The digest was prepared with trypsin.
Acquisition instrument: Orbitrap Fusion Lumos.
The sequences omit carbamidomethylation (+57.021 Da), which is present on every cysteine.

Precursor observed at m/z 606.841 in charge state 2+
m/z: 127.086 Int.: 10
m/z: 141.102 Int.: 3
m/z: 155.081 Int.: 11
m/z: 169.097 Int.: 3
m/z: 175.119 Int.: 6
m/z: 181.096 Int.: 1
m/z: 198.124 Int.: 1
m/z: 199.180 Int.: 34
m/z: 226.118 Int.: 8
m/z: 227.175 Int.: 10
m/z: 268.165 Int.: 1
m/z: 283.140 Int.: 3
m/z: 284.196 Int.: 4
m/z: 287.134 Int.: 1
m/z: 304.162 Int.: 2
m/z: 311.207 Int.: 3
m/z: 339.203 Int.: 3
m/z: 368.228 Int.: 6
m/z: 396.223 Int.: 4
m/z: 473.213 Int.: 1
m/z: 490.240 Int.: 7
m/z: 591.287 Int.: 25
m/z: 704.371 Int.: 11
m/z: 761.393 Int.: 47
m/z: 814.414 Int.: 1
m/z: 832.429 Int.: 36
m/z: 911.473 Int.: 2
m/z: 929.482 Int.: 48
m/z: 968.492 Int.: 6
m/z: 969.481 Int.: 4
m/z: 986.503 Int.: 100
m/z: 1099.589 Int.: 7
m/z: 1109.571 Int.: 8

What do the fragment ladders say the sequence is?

For precursor m/z 606.841 and charge 2+: neutral mass 1211.667 Da.

Beginning at water plus a proton (19.018), read the y ions from the C-terminus:
y1 175.119: +156.101 = R
y2 304.162: +129.043 = E
y3 490.240: +186.078 = W
y4 591.287: +101.047 = T
y5 704.371: +113.084 = L/I
y6 761.393: +57.022 = G
y7 832.429: +71.036 = A
y8 929.482: +97.053 = P
y9 986.503: +57.021 = G
y10 1099.589: +113.086 = L/I
Final y -> MH+: 113.09 = L/I

Reading from the N-terminal end, the b series starts at a proton (1.007):
b2 227.175: +226.168 = maybe L/I + L/I
b3 284.196: +57.021 = G

matched_peptide = LLGPAGLTWER; calculated_mass = 1211.666 Da. The steps do not tell L from I, so the letters chosen there are not shown by the ladders.

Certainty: 99%
Explained peaks: 127.086 -> internal GP-CO | 141.102 -> internal PA-CO | 155.081 -> internal GP | 169.097 -> internal PA | 175.119 -> y1 | 199.180 -> a2 | 226.118 -> internal GPA | 227.175 -> b2 | 268.165 -> internal LGP | 283.140 -> internal GPAG | 284.196 -> b3 | 287.134 -> y2-NH3 | 304.162 -> y2 | 339.203 -> internal LGPA | 473.213 -> y3-NH3 | 490.240 -> y3 | 591.287 -> y4 | 704.371 -> y5 | 761.393 -> y6 | 814.414 -> y7-H2O | 832.429 -> y7 | 911.473 -> y8-H2O | 929.482 -> y8 | 968.492 -> y9-H2O | 969.481 -> y9-NH3 | 986.503 -> y9 | 1099.589 -> y10